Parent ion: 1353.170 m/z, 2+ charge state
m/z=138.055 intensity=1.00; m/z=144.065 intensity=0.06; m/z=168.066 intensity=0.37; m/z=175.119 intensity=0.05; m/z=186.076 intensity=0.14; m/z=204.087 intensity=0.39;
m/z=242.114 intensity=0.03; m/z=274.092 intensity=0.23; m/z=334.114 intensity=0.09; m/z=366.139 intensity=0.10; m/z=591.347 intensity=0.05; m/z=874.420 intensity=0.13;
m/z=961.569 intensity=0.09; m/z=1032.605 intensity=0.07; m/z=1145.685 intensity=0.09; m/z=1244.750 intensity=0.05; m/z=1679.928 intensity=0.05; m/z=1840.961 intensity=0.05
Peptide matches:
  TGTLESNYC(cam)SSNFVLAGTVITTITR | 90%
Mods: carbamidomethylation on C9
Chemical formula: C116H189N31O41S
Monoisotopic mass: 2704.3378 Da
Intensity explained: 16%
Backbone bonds with an ion: 7 of 24
Organism: Equus caballus
Precursor neutral mass: 2704.325 Da
Peak labels: 1145.685 = y11, 961.569 = y9, 1032.605 = y10, 1244.750 = y12, 175.119 = y1, 591.347 = y5, 1679.928 = y16, 242.114 = b3-H2O

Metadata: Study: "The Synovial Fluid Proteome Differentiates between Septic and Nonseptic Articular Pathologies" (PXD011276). The sample was obtained from Equus caballus. The sample: material: synovial fluid; health: healthy; collection: post mortem, abattoir; extract: ProteoMiner low-abundance protein enrichment, on-bead tryptic digest. The protein sample was treated with trypsin for digestion. Which instrument? Q Exactive.